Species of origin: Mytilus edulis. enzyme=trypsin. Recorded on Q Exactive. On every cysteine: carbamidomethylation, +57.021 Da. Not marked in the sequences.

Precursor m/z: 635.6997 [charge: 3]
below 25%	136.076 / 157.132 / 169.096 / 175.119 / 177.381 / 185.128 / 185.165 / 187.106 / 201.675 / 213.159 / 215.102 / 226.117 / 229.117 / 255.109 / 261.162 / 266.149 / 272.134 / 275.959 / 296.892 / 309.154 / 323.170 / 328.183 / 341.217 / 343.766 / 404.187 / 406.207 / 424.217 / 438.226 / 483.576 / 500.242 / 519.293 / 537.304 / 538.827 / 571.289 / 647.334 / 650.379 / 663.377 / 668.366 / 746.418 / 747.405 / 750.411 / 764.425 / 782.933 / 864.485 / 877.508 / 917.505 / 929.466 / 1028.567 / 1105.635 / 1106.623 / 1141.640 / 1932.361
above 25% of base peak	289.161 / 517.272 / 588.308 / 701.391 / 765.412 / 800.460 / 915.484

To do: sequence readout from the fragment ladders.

The uncharged mass of the precursor at m/z 635.6997 (3+) is 1904.077 Da.

y ladder, read from the C-terminal end, beginning with water plus a proton (19.018):
y1 175.119: +156.101 = R
y2 289.161: +114.042 = N
y3 404.187: +115.026 = D
y4 517.272: +113.085 = L/I
y5 588.308: +71.036 = A
y6 701.391: +113.083 = L/I
y7 800.460: +99.069 = V
y8 915.484: +115.024 = D
y9 1028.567: +113.083 = L/I
y10 1141.640: +113.073 = L/I
Spacing between the final y ion and MH+: 763.44 = an unread stretch

Starting from a proton (1.007), the b series reads from the N-terminus:
b2 213.159: +212.152 = maybe L/I + V; order not shown
b3 341.217: +128.058 = Q
b? 663.377: +322.160 = an unread stretch
b? 764.425: +101.048 = T
b? 877.508: +113.083 = L/I
b? 1105.635: +228.127 = maybe D + L/I, or E + V; order not shown

Sequence with mass gaps: (212.152 Da)Q(322.160 Da)TLLDVLALDNR. I and L are not distinguished.

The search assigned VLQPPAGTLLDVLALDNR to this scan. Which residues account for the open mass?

212.152 Da is VL, whose residues add up to 212.152.
322.160 Da is PPAG, whose residues add up to 322.164.
The peptide's calculated mass is 1904.073 Da.

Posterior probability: 99%
Peaks accounted for: {"175.12": "y1", "289.16": "y2", "404.19": "y3", "517.27": "y4", "588.31": "y5", "701.39": "y6", "800.46": "y7", "915.48": "y8", "1028.57": "y9", "1141.64": "y10", "782.93": "y15^2+", "213.16": "b2", "341.22": "b3", "663.38": "b7", "764.43": "b8", "877.51": "b9", "1105.64": "b11", "272.13": "y2-NH3", "500.24": "y4-NH3", "571.29": "y5-NH3", "746.42": "b8-H2O", "747.41": "b8-NH3", "185.17": "a2", "157.13": "int(LA-CO)", "169.10": "int(PA)", "185.13": "int(LA)", "187.11": "int(DV-CO)", "215.10": "int(DV)", "226.12": "int(QP)", "229.12": "int(LD)", "266.15": "int(PPA)", "323.17": "int(QPP)", "328.18": "int(LDV)", "424.22": "int(PPAGT)", "537.30": "int(PPAGTL)"}